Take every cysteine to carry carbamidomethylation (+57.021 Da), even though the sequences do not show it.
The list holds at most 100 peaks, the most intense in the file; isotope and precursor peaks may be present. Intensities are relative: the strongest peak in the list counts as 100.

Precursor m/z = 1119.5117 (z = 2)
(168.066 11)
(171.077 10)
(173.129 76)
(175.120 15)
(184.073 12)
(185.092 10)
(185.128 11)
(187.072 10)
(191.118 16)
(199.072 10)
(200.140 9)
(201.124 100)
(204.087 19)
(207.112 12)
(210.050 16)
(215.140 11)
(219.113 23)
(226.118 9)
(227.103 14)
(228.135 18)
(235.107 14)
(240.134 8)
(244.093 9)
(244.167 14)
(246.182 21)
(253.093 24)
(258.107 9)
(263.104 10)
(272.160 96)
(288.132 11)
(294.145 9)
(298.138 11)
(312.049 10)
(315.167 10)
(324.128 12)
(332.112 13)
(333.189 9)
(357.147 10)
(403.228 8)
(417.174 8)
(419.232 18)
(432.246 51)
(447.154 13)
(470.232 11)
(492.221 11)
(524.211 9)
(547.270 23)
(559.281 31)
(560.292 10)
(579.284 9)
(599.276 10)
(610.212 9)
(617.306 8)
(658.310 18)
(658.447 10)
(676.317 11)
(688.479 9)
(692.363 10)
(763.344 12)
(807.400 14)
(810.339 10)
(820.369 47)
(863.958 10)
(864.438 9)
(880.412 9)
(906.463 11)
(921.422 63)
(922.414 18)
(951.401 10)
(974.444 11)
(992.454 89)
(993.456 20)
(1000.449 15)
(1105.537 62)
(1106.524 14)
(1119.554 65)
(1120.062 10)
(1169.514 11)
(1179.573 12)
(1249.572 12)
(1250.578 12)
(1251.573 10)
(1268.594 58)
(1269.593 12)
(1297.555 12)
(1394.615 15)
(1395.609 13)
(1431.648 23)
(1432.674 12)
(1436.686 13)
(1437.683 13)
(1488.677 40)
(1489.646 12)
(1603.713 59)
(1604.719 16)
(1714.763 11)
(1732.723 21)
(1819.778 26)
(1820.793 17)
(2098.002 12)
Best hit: SIAFSEN[+0.9840]GYYLATGSEDGEVK (0.99)
Modified residues: deamidation on N7 | Formula: C98H144N22O38 | Theoretical neutral mass: 2237.0012 Da | Matched intensity: 56% | Taxon: Caenorhabditis elegans | Measured neutral mass: 2237.009 Da | Order not shown by the fragments: S1-I2, S5-E6, G18-E19, V20-K21
Ions assigned: 246.18 y2 +VK, 432.25 y4 +GE, 547.27 y5 +D, 676.32 y6 +E, 763.34 y7 +S, 820.37 y8 +G, 921.42 y9 +T, 992.45 y10 +A, 1105.54 y11 +L, 1268.59 y12 +Y, 1431.65 y13 +Y, 1488.68 y14 +G, 1603.71 y15 +N[+0.9840], 1819.78 y17 +SE, 201.12 b2 +SI, 272.16 b3 +A, 419.23 b4 +F, 658.31 y6-H2O, 974.44 y10-H2O, 1714.76 y16-H2O, 173.13 a2, 244.17 a3, 185.13 int. IA, 187.07 int. GE, 191.12 int. AF-CO, 207.11 int. FS-CO, 219.11 int. AF, 235.11 int. FS, 993.46 y10 13C, 1269.59 y12 13C, 1604.72 y15 13C, 1820.79 y17 13C

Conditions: The study's record names Caenorhabditis elegans and Homo sapiens. Cleaved with trypsin. MS2 spectra: HCD, acquired on Q Exactive HF.